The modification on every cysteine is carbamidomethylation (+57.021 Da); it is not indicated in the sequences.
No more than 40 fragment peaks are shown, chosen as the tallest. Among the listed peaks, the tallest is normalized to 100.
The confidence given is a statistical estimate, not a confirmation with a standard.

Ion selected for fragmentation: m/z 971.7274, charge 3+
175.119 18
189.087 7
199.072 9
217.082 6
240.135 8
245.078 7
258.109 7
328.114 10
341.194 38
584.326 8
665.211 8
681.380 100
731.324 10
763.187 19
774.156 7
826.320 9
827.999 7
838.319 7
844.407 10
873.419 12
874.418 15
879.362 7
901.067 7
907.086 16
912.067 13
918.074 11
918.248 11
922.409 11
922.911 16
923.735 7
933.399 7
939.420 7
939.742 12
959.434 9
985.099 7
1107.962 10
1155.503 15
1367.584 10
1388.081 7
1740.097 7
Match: unknown
Neutral mass: 2912.160 Da

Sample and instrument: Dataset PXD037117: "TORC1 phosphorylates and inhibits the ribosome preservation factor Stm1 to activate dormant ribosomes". The study covers Saccharomyces cerevisiae and Homo sapiens. Sample conditions: extract: phosphopeptides (Fe(III)-IMAC enrichment). Mass spectrometer: Orbitrap Fusion Lumos.